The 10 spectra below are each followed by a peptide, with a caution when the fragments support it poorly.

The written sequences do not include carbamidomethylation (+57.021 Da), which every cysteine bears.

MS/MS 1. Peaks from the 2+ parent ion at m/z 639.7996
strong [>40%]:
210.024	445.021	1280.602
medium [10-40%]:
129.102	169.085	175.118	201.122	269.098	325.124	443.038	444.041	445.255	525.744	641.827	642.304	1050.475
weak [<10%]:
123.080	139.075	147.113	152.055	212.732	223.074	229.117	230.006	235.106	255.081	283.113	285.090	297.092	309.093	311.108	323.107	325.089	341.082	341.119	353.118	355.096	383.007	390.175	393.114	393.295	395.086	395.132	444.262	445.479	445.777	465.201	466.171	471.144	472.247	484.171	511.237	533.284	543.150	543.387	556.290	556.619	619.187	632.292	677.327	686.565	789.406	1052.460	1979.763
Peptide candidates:
* VENM[Oxidation]QQNMIR, 90%
Fragment annotation:
175.118: y1
533.284: y4
789.406: y6
1050.475: y8
525.744: y8++
229.117: b2
201.122: a2

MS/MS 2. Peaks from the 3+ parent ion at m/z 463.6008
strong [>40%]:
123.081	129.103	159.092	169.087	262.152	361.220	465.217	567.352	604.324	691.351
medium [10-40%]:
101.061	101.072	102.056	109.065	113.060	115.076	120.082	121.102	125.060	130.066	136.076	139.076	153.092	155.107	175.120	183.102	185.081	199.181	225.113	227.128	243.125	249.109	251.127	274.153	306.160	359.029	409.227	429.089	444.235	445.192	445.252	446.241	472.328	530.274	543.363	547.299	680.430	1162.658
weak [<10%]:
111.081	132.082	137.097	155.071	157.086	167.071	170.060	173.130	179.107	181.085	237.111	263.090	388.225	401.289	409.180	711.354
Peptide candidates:
* ETLKLISGWVSR, 99%
Fragment annotation:
175.120: y1
262.152: y2
361.220: y3
547.299: y4
274.153: y4++
604.324: y5
691.351: y6
530.274: y4-NH3
567.352: b5-H2O
680.430: b6-H2O
102.056: a1
159.092: imm. W

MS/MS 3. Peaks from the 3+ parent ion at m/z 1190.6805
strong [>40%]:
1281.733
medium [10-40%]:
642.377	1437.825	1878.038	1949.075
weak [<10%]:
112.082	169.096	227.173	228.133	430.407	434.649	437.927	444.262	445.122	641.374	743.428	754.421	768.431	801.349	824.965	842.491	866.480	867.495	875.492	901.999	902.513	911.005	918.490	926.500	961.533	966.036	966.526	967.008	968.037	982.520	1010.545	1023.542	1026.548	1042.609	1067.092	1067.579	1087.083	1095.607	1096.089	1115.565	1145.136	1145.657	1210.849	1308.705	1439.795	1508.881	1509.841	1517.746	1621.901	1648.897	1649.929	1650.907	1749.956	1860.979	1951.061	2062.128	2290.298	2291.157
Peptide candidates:
* LLLADENGRVGGINLLTAGALAGVPAASLVTPADVIK, 90%
Fragment annotation:
642.377: y6
743.428: y7
842.491: y8
1042.609: y10
1281.733: y13
641.374: y13++
1437.825: y15
1508.881: y16
961.533: y21++
227.173: b2
982.520: b9
1308.705: b13
768.431: b15++
1648.897: b16
824.965: b16++
1749.956: b17
875.492: b17++
911.005: b18++
1878.038: b19
1949.075: b20
2062.128: b21
1067.092: b22++
1095.607: b23++
1145.136: b24++
866.480: b17-H2O++
901.999: b18-H2O++
902.513: b18-NH3++
1860.979: b19-NH3
966.036: b20-H2O++
966.526: b20-NH3++
1087.083: b23-NH3++
169.096: int. PA
228.133: int. IN

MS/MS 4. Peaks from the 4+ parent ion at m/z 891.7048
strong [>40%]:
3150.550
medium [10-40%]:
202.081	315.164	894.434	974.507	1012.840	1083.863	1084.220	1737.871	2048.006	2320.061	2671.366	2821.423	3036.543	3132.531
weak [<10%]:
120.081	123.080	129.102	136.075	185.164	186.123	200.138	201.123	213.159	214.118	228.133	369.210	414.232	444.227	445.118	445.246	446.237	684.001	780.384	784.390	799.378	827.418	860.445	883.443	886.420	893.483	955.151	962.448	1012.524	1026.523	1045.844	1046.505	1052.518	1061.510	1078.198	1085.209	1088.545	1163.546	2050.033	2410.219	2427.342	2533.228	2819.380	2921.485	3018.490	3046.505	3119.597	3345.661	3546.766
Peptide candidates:
* SNLVDNTNQVEVLQRDPSSPLYSVKSFEELR, 60%
Fragment annotation:
780.384: y6
2921.485: y25
974.507: y25+++
3150.550: y27
202.081: b2
315.164: b3
414.232: b4
3018.490: b27
3132.531: y27-H2O
3345.661: y29-NH3
185.164: int. LV-CO
200.138: int. NL-CO
213.159: int. LV
228.133: int. NL
120.081: imm. F
136.075: imm. Y

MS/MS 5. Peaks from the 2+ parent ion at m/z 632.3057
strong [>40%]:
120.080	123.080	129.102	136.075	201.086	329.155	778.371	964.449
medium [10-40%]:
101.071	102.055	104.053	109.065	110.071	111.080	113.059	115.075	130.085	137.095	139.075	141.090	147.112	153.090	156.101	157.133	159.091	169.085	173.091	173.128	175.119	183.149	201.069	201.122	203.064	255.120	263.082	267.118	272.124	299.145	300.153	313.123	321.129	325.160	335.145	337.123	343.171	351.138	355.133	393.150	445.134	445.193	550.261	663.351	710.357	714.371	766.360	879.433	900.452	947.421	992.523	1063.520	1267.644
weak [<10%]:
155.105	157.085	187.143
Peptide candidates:
* AEVWDLDM[Oxidation]LR, 99%
Fragment annotation:
175.119: y1
550.261: y4
663.351: y5
778.371: y6
964.449: y7
1063.520: y8
201.086: b2
300.153: b3
714.371: y6-CH4SO
900.452: y7-CH4SO
947.421: y7-NH3
173.091: a2
102.055: imm. E
104.053: imm. M
159.091: imm. W

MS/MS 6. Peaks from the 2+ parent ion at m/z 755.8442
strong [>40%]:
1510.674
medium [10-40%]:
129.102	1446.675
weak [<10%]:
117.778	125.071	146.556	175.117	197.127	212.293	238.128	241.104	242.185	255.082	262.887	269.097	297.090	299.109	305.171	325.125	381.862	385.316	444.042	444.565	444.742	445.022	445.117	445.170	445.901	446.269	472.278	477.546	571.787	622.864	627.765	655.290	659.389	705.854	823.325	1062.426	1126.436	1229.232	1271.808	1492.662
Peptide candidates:
* [Acetyl]-TLKSSEGEGGNSM[Oxidation]R, 90%
Fragment annotation:
175.117: y1
823.325: y8
1126.436: y11
627.765: y12++
472.278: b4
1510.674: prec

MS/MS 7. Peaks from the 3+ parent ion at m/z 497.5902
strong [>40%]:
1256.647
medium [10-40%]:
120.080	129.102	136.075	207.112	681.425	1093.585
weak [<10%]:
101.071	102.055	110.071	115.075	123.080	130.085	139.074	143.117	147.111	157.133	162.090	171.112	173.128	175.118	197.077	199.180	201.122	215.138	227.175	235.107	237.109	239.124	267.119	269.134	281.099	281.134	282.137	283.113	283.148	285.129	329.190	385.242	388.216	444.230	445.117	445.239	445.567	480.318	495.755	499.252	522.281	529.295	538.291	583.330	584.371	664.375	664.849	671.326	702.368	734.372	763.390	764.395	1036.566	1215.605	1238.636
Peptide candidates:
* SFYGTALFLCRR, 85%
Fragment annotation:
175.118: y1
1036.566: y8
1093.585: y9
1256.647: y10
702.368: y11++
235.107: b2
734.372: y5-NH3
538.291: y9-H2O++
1238.636: y10-H2O
207.112: a2
120.080: imm. F
136.075: imm. Y

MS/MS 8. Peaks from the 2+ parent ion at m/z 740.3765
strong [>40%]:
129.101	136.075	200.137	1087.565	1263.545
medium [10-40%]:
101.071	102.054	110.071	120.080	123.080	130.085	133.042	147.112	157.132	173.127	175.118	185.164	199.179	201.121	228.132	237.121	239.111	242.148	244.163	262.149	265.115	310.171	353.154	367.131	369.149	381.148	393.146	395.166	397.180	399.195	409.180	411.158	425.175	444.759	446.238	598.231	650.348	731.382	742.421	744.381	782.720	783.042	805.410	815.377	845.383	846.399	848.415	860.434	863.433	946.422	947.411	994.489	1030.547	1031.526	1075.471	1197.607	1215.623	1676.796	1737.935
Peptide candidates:
* YTQGGLENLELSR, 99%
Fragment annotation:
175.118: y1
262.149: y2
860.434: y7
1030.547: y9
1087.565: y10
1215.623: y11
265.115: b2
1197.607: y11-H2O
845.383: b8-H2O
237.121: a2
228.132: int. GGL
101.071: imm. Q
102.054: imm. E
136.075: imm. Y

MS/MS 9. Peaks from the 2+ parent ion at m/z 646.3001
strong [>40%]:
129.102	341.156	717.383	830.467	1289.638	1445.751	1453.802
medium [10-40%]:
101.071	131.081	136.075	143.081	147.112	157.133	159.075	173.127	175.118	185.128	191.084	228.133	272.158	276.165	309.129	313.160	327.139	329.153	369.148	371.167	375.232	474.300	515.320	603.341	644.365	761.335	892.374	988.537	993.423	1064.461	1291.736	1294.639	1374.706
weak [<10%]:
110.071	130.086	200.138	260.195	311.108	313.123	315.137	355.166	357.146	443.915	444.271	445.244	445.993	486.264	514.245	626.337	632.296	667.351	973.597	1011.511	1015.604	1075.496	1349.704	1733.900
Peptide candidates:
* INATMEDVNER, 90%
Fragment annotation:
175.118: y1
632.296: y5
761.335: y6
892.374: y7
993.423: y8
1064.461: y9
228.133: b2
200.138: a2

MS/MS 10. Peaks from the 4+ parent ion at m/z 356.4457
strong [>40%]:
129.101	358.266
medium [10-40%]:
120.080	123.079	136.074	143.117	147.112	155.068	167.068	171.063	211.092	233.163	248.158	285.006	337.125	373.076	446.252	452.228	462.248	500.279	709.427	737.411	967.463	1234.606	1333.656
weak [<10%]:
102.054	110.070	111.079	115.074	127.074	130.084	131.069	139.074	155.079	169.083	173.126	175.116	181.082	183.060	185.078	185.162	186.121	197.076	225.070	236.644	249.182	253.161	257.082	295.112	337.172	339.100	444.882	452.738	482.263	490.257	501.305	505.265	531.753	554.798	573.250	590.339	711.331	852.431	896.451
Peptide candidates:
* IRETADFKVDTK, 99%
Fragment annotation:
147.112: y1
248.158: y2
462.248: y4
590.339: y5
737.411: y6
852.431: y7
500.279: b4
129.101: y1-H2O
130.084: y1-NH3
253.161: b2-NH3
482.263: b4-H2O
102.054: imm. E
120.080: imm. F

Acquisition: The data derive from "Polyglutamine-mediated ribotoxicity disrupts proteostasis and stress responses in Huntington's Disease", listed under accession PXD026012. Species in the dataset: Homo sapiens and Mus musculus. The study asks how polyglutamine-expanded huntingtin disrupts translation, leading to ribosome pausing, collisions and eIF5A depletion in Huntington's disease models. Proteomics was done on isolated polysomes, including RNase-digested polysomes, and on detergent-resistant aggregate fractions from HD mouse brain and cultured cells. Digestion: trypsin. The peak lists were processed by MaxQuant, which moves fragments of known charge to their 1+ m/z.